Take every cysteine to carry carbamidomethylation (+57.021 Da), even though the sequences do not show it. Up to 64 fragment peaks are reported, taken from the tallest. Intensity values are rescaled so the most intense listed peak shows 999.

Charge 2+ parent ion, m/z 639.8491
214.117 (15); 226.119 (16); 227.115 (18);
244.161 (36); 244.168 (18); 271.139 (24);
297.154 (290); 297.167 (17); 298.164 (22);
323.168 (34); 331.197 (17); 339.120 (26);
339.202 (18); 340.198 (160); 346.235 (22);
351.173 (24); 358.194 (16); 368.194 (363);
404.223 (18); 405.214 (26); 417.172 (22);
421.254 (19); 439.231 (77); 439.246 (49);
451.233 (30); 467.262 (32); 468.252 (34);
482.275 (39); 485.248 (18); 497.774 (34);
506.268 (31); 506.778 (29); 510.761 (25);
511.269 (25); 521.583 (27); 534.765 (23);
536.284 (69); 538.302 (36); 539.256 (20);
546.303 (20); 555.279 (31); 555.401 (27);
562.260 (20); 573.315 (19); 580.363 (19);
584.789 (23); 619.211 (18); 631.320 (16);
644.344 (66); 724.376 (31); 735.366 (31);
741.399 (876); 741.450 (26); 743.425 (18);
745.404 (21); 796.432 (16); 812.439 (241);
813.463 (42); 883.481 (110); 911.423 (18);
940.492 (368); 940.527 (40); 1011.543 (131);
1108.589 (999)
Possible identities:
1. AVPAGAAPAAQAQR	99%
Elemental formula: C54H91N19O17
Monoisotopic mass: 1277.6840 Da
Precursor mass error: -0.3 ppm
Backbone bonds with an ion: 8 of 13
Protein: Periplasmic multidrug efflux lipoprotein (CCNA_00851, A0A0H3C5Q7)
Residues: 375-388
Protein's organism: Caulobacter vibrioides
Marked peaks:
| m/z | ion |
|---|---|
| 226.12 | internal PAG |
| 271.14 | internal AAQ |
| 297.15 | internal PAGA |
| 339.20 | b4 |
| 368.19 | internal PAAQ |
| 439.23 | internal PAAQA |
| 467.26 | b6 |
| 485.25 | y4-NH3 |
| 506.27 | y11++ |
| 538.30 | b7 |
| 573.32 | y5 |
| 644.34 | y6 |
| 724.38 | y7-NH3 |
| 741.40 | y7 |
| 812.44 | y8 |
| 883.48 | y9 |
| 940.49 | y10 |
| 1011.54 | y11 |
| 1108.59 | y12 |

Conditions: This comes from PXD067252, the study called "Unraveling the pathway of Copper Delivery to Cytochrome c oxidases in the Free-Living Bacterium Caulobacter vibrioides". The specimen is from Caulobacter vibrioides NA1000. Cleaved with trypsin. Acquisition instrument: timsTOF Pro.